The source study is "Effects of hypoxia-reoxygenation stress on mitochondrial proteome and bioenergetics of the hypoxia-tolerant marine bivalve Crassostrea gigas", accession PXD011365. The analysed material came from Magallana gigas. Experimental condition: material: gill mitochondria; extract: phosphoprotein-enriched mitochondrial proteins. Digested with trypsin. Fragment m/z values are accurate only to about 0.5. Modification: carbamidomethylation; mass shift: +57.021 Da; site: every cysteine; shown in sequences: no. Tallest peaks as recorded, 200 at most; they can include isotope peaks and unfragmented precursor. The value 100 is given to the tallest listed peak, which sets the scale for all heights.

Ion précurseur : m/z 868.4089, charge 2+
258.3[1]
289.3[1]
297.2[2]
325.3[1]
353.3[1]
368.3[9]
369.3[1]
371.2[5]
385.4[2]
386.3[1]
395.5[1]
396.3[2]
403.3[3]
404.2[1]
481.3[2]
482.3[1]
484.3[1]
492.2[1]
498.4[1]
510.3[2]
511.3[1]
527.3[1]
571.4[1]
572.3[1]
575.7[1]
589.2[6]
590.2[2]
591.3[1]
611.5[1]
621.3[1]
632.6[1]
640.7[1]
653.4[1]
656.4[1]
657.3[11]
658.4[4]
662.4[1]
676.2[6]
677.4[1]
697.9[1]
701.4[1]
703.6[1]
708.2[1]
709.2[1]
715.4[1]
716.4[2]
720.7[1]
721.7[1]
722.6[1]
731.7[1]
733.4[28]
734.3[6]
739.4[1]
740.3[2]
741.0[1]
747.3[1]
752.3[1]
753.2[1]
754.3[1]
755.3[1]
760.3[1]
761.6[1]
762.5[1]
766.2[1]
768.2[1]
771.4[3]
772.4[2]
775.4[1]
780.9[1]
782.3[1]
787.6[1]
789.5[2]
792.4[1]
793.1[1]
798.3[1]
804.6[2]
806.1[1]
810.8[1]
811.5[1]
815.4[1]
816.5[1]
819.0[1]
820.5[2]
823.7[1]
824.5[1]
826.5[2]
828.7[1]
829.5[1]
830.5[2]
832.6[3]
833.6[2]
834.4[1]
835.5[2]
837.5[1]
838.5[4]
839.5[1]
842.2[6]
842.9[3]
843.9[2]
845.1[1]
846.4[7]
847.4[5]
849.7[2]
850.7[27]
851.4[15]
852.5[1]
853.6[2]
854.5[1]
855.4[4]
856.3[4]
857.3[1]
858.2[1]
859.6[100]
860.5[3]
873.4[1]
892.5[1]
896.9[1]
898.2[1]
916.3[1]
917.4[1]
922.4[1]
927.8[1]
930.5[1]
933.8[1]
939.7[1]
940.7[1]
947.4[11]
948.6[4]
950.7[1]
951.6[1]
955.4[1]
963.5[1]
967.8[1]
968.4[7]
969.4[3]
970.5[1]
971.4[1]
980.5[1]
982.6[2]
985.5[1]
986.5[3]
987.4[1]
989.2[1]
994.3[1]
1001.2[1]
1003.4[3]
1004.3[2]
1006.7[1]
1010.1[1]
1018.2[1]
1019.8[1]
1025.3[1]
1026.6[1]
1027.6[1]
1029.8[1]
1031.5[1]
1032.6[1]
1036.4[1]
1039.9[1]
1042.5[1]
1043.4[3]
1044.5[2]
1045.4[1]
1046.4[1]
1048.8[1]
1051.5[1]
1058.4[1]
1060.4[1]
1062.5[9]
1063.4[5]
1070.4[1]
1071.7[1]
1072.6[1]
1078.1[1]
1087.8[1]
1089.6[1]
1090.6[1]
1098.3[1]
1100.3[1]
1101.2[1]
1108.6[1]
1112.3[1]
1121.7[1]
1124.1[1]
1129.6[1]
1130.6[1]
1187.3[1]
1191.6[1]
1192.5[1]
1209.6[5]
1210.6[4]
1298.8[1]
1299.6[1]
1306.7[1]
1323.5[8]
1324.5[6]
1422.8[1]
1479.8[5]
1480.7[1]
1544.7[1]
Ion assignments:
ion	m/z
b4-NH3	396.3
y3	403.3
y3 isotope	404.2
b5-NH3	510.3
b5-NH3 isotope	511.3
y4	589.2
y4 isotope	590.2
b6-NH3	657.3
y5	676.2
y5 isotope	677.4
y6	733.4
y6 isotope	734.3
b7-H2O	771.4
y7	846.4
precursor-H2O++	859.6
y8	947.4
y8 isotope	948.6
b9-NH3	986.5
b9-NH3 isotope	987.4
b9	1003.4
b9 isotope	1004.3
b10-NH3	1043.4
y9	1062.5
y9 isotope	1063.4
y10	1209.6
y10 isotope	1210.6
y11	1323.5
y11 isotope	1324.5
y13	1479.8
y13 isotope	1480.7
Peptide matches:
#1 QQGVNFDTLGSWNNR (0.99)
Molecular formula: C74H110N24O25; Monoisotopic mass: 1734.8074 Da; Precursor error: -2.4 ppm; Intensity explained: 50%; Observed mass: 1734.803 Da